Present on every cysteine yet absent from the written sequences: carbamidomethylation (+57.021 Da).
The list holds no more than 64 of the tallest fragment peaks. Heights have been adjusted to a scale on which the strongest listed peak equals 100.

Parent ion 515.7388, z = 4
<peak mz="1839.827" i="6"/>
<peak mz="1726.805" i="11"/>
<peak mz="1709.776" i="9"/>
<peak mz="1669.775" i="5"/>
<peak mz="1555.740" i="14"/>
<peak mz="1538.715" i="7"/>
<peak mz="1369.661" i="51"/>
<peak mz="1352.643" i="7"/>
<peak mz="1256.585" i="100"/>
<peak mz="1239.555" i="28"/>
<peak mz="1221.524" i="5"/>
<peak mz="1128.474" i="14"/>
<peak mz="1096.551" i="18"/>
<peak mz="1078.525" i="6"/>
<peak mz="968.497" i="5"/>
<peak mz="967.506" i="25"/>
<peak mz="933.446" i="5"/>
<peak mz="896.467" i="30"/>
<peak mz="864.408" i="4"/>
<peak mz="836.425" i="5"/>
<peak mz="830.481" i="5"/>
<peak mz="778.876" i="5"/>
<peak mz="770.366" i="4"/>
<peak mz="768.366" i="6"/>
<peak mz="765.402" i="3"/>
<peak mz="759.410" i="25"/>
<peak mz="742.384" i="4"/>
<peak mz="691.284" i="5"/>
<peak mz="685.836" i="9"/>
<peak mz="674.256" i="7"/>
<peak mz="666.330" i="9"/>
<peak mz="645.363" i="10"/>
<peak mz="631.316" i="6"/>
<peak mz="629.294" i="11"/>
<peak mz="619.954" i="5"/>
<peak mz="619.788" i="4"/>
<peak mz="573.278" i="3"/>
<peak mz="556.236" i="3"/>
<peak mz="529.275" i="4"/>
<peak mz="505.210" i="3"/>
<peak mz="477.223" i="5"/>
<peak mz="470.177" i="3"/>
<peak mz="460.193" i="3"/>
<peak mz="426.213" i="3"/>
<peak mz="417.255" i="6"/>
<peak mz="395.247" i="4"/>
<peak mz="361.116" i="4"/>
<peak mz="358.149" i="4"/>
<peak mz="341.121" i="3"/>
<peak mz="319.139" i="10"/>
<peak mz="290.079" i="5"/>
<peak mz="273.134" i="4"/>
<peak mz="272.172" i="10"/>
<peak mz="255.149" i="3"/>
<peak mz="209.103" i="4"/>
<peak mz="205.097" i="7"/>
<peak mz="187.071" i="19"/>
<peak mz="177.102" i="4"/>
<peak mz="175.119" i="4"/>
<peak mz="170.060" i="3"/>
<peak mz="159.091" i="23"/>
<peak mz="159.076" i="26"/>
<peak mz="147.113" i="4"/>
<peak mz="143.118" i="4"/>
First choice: GEFGNWLCEAHNEVNRK - confident
Modified residues: only the fixed ones
Formula: C88H130N28O28S
Calculated monoisotopic mass: 2058.9330 Da
Mass error: -3.4 ppm
Cleavages seen: 13 of 16
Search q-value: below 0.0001
Source protein: Sulfhydryl oxidase (SMACR_03489, A0A8S8ZHV6)
Location: 163-179
Organism: Sordaria macrospora
Neutral mass: 2058.926 Da
Matched peaks:
y1 +K 147.113
y3 +NR 417.255
y5 +EV 645.363
y6 +N 759.410
y7 +H 896.467
y8 +A 967.506
y9 +E 1096.551
y10 +C 1256.585
y11 +L 1369.661
y12 +W 1555.740
y13 +N 1669.775
y14 +G 1726.805
b2 +GE 187.071
b6 691.284
y6-NH3 742.384
y10-NH3 1239.555
y10-H2O++ 619.788
y11-NH3 1352.643
y12-NH3 1538.715
y14-NH3 1709.776
b6-NH3 674.256
a2 159.076
FG-CO internal 177.102
FG internal 205.097
AH internal 209.103
CE internal 290.079
FGN internal 319.139
GNW internal 358.149
CEA internal 361.116
Imm-W 159.091

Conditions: This one is from Sordaria macrospora. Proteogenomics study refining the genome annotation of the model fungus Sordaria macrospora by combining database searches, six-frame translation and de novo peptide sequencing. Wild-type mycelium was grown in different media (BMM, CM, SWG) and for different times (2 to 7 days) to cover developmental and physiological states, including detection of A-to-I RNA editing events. Conditions of this sample: strain: R19027 (wild type); genotype: wild type; genome: PRJNA391581; material: mycelium; time: 7 days; medium: BMM liquid medium; method: trypsin digestion, pH 8. Protein cleavage by trypsin.